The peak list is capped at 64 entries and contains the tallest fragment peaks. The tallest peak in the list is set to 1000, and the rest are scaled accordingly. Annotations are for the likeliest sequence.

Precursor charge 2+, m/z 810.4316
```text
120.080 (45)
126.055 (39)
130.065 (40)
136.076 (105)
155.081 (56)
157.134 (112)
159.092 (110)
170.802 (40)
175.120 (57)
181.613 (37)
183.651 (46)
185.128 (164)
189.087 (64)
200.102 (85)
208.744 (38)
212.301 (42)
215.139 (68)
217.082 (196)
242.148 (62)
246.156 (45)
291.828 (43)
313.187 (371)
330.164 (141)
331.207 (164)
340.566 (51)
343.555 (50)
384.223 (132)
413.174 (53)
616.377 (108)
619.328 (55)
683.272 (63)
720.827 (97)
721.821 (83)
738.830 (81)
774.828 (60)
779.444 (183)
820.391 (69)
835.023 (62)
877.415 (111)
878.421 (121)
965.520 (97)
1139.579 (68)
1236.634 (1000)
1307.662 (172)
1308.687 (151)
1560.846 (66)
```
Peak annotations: y1+ (175.12); y2+ (246.16); y6+ (616.38); y7+ (779.44); y8+ (965.52); y10+ (1139.58); y11+ (1236.63); y12+ (1307.66); b2+ (185.13); b3+ (313.19); b4+ (384.22); a2+ (157.13); QA internal (200.10); LQ internal (242.15); imm Y (136.08); imm W (159.09)
Ranking: {"ALQAPSSWYGLISAR": "99%"}
Modifications: none | Molecular formula: C74H114N20O21 | Explained intensity: 56% | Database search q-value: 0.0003 | Residues the ladder does not order: A1-L2, G10-S13

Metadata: Recorded for this sample: organism: Arabidopsis thaliana; strain: Columbia; material: native 2D gel piece of submerged culture medium; genotype: wild type; medium: B5 liquid medium with 1% sucrose; extract: in-gel Lys-C/trypsin digest; in-gel activity: highest active spot. Digestion enzyme: trypsin. Acquisition: HCD on Q Exactive.